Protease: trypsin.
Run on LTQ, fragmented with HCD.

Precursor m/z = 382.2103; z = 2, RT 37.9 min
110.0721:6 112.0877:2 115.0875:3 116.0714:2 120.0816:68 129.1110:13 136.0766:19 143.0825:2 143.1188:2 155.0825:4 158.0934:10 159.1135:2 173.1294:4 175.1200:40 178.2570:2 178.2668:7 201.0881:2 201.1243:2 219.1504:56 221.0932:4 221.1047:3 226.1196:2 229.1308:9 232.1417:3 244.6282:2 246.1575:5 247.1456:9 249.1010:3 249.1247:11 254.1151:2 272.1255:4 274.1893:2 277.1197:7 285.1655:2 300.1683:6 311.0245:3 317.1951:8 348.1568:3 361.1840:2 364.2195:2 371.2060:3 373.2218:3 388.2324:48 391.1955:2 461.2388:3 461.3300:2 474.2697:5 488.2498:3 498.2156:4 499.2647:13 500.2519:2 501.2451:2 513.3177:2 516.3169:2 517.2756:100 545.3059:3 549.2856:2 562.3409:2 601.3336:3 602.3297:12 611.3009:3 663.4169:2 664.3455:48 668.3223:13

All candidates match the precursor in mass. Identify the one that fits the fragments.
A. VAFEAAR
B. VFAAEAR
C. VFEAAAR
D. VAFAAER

C, VFEAAAR.

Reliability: 0.99
Peaks accounted for:
112.0877 immonium R-NH3
115.0875 internal AA-CO
120.0816 immonium F
143.0825 internal AA
158.0934 y1-NH3
175.1200 y1
201.0881 internal EA
219.1504 a2
246.1575 y2
247.1456 b2
249.1247 internal FE-CO
254.1151 internal EAA-H2O
272.1255 internal EAA
277.1197 internal FE
300.1683 y3-NH3
317.1951 y3
348.1568 internal FEA
371.2060 y4-NH3
388.2324 y4
499.2647 y5-H2O
500.2519 b5-H2O
517.2756 y5
664.3455 y6